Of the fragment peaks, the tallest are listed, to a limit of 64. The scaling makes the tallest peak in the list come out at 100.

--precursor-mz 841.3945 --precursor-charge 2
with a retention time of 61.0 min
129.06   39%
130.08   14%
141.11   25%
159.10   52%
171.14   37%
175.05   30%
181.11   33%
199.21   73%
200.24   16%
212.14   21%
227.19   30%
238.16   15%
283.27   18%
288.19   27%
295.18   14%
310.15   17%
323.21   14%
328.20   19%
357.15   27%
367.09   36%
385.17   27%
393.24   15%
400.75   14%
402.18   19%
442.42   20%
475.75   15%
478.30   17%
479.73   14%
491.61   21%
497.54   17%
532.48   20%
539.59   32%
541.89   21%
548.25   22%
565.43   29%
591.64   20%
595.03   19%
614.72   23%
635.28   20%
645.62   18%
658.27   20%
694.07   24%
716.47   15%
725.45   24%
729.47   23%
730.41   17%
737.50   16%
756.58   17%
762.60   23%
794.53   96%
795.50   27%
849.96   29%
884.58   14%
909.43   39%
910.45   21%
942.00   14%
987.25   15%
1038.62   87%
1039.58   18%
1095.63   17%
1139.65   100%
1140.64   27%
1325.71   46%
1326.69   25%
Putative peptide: GTPTWTEDGTAYNLR
Posterior probability: 99%
Precursor error: +0.0 ppm
Share of listed intensity explained: 42%
From protein: FAD-binding PCMH-type domain-containing protein (FOXG_13010, A0A0J9VS85)
Protein's organism: Fusarium oxysporum
Precursor neutral mass: 1680.774 Da
Explained peaks:
mz,ion
1139.65,y10
794.53,y7
1038.62,y9
1325.71,y11
909.43,y8
175.05,y1
565.43,y4
288.19,y2
1140.64,y10 iso1
795.50,y7 iso1
357.15,b4
1326.69,y11 iso1
141.11,b2-H2O
762.60,y13^2
548.25,y4-NH3
910.45,y8 iso1
402.18,y3
1039.58,y9 iso1
737.50,y6
238.16,b3-H2O

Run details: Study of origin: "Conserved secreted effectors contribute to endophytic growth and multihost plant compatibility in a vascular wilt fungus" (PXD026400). Sample source (organism): Fusarium oxysporum f. sp. lycopersici 4287. Conditions of this sample: strain: 4287; extract: secreted proteins, 3 kDa cutoff concentrate, in-gel trypsin digest. Proteins were proteolysed with trypsin. The peptides were measured on LTQ Orbitrap Elite. MS2 resolution: low (0.5 m/z tolerance).